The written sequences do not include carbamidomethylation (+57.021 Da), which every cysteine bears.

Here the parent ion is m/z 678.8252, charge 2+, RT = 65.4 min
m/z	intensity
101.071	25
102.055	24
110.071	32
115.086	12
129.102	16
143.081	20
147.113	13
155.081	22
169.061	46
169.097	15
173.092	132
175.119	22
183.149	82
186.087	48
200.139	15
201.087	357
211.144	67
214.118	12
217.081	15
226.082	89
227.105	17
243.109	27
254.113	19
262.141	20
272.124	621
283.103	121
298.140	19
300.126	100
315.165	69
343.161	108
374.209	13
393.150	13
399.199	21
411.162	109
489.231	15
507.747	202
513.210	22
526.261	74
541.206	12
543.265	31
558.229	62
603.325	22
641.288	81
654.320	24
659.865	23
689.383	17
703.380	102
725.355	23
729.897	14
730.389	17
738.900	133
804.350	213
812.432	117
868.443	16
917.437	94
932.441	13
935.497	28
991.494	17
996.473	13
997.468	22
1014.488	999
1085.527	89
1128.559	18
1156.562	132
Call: AEAAPLYDTYSR
Estimated confidence: firm
Modified residues: none; Error: +0.1 ppm; Bond coverage: 9 of 11; Neutral mass: 1355.636 Da
Peak assignments:
| m/z | ion |
|---|---|
| 102.055 | imm. E |
| 115.086 | internal AA-CO |
| 143.081 | internal AA |
| 169.097 | internal AP |
| 173.092 | a2 |
| 175.119 | y1 |
| 183.149 | internal PL-CO |
| 201.087 | b2 |
| 211.144 | internal PL |
| 217.081 | internal DT |
| 254.113 | b3-H2O |
| 272.124 | b3 |
| 315.165 | a4 |
| 343.161 | b4 |
| 374.209 | internal PLY |
| 489.231 | internal PLYD |
| 507.747 | y8++ |
| 526.261 | y4 |
| 543.265 | y9++ |
| 641.288 | y5 |
| 804.350 | y6 |
| 917.437 | y7 |
| 932.441 | b9 |
| 996.473 | y8-H2O |
| 997.468 | y8-NH3 |
| 1014.488 | y8 |
| 1085.527 | y9 |
| 1156.562 | y10 |

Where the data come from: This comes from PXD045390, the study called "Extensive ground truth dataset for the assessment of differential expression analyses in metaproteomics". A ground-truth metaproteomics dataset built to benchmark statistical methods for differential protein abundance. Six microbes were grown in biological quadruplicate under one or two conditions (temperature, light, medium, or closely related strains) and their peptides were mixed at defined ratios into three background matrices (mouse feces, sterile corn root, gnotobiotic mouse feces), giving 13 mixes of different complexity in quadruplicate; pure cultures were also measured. Proteins were digested with trypsin. The spectra come from Orbitrap Exploris 480, and fragmentation was by HCD.